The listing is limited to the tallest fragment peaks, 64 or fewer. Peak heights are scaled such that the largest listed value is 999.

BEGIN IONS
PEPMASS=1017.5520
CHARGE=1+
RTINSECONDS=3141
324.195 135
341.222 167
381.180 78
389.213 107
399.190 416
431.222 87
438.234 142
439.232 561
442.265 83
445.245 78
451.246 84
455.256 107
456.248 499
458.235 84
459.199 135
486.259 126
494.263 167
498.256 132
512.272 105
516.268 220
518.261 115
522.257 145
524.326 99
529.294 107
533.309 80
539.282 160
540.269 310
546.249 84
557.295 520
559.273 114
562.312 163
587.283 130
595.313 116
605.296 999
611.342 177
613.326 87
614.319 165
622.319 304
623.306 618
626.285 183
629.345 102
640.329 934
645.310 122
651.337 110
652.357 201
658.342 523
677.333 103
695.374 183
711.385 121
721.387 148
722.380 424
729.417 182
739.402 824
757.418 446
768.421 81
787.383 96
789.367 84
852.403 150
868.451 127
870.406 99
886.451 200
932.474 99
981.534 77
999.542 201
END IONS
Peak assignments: y5 (562.312), y6 +D (677.333), b3 +QLV (341.222), b4 +D (456.248), b5 +T (557.295), b6 +T (658.342), b7 +V (757.418), b8 +E (886.451), b4-H2O (438.234), b4-NH3 (439.232), b5-H2O (539.282), b5-NH3 (540.269), b6-H2O (640.329), b7-H2O (739.402), b8-H2O (868.451), a5 (529.294), a7 (729.417), precursor-H2O (999.542), int. TTVE (431.222)
First choice: QLVDTTVEL
P(correct): 99%
Modifications: none
Formula: C44H76N10O17
Precursor mass error: +5.6 ppm
Bond coverage: 6 of 8
Protein: Splicing factor 3B subunit 1 (SF3B1, O75533)
Position in protein: 832-840
Species: Homo sapiens

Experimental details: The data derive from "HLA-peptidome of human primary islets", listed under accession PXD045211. The specimen is from Homo sapiens. The study asks how interferon-alpha changes the HLA class I peptide repertoire presented by pancreatic beta cells, relevant to type 1 diabetes. This dataset holds the validation arm: HLA-I-bound peptides eluted from untreated primary human islet preparations from two non-diabetic donors, each injected twice. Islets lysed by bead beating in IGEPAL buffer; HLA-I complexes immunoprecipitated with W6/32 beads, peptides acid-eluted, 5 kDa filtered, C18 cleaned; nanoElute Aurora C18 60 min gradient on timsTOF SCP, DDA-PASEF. Recorded for this sample: material: pancreatic islets; clinical group: non-diabetic donor; treatment: none (untreated); extract: HLA class I-bound peptides (W6/32 immunoprecipitation). Note that the peptides were measured with no protease digestion. Measurements were performed with timsTOF SCP as the instrument.